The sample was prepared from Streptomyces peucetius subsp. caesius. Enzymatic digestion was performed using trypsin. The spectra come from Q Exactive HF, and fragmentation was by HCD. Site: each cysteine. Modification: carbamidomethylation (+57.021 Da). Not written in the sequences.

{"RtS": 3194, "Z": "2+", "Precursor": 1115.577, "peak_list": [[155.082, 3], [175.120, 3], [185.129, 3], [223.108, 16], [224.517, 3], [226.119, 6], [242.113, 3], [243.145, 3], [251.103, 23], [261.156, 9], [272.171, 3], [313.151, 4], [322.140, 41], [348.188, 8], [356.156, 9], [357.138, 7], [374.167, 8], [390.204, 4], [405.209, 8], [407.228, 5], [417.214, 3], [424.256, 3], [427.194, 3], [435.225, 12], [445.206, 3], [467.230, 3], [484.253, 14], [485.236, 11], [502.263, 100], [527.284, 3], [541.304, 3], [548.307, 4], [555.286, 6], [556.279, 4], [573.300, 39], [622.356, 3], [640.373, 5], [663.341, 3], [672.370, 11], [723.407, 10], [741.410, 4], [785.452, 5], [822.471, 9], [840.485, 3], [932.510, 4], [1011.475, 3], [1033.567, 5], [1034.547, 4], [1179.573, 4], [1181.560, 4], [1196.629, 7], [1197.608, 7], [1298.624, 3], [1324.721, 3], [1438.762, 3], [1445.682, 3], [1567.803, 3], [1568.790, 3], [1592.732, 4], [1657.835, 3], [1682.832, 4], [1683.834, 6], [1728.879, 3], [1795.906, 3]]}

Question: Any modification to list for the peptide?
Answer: Negative.

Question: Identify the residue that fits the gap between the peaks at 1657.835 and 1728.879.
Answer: The gap is 71.044, which matches alanine (A), residue mass 71.037.

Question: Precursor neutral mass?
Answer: First m/z − 1.00728, then × 2: 2229.139 Da.

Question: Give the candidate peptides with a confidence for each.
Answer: SYALLDENKYTFIVAPGSNK
Match probability: 99%

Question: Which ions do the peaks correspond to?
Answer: 502.263 y5, 322.140 b3, 573.300 y6, 251.103 b2, 223.108 a2, 484.253 y5-H2O, 435.225 b4, 672.370 y7, 485.236 y5-NH3, 356.156 int(PGSN), 261.156 y2, 348.188 y3, 405.209 y4, 1196.629 y11, 555.286 y6-H2O, 1683.834 y15 M+1, 226.119 int(APG), 1033.567 y10, 785.452 y8, 407.228 a4, 556.279 y6-NH3, 932.510 y9, 548.307 b5, 1682.832 y15, 1179.573 b10-H2O, 313.151 int(APGS), 242.113 int(PGS), 1438.762 y13, 1795.906 y16, 243.145 y2-H2O, 185.129 int(AL), 1445.682 b12, 1324.721 y12, 1298.624 b11, 1728.879 b15, 155.082 int(PG), 417.214 b4-H2O, 1657.835 b14, 1567.803 y14, 663.341 b6

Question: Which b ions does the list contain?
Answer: b2, b3, b4, b5, b6, b11, b12, b14 and b15.

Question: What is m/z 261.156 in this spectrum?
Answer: Assignment for m/z 261.156: y2, i.e. the last 2 residues (NK), charge 1+.